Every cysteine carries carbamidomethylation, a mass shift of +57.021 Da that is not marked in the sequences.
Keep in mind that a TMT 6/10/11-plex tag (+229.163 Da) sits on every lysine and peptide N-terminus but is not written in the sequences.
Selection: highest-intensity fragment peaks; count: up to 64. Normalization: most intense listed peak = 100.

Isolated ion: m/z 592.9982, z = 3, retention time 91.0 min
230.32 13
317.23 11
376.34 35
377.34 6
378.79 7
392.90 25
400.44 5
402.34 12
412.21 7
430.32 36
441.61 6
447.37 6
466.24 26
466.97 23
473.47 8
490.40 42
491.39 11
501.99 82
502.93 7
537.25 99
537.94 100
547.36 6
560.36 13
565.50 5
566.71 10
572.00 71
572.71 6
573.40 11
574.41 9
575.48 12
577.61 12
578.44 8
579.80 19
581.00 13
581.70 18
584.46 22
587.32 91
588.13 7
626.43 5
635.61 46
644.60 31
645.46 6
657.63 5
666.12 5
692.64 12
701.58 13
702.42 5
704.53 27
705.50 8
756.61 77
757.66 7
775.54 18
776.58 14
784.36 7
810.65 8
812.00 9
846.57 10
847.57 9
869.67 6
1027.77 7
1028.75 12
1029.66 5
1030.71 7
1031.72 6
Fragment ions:
  376.34 y_1
  490.40 y_2
  704.53 y_4
  775.54 y_5
  846.57 y_6
  666.12 y_10(2+)
  447.37 b_2
  560.36 b_3
  784.36 b_5
  392.90 b_5(2+)
  466.24 b_6(2+)
  501.99 b_7(2+)
  537.25 b_8(2+)
  644.60 b_10(2+)
  701.58 b_11(2+)
  573.40 y_3-18
  635.61 b_10-18(2+)
  692.64 b_11-18(2+)
  587.32 precursor-18(3+)
  377.34 y_1 isotope
  491.39 y_2 isotope
  705.50 y_4 isotope
Sequences that fit:
- CGLSHFAALTNK: 0.99
Modified residues: only the fixed ones | Molecular formula: C73[13C]8H131N19[15N]2O21S | Theoretical neutral mass: 1775.9758 Da | Precursor mass error: -1.7 ppm | Bond coverage: 8 of 11 | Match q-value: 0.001 | Species: Homo sapiens | Order taken from the database: C1-G2, S4-H5, L9-T10

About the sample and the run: Sample from Homo sapiens. The digesting enzyme was trypsin. Mass spectrometer: Orbitrap Fusion Lumos. Fragmentation method: CID. Fragments were measured at unit resolution, so match them within 0.5 m/z.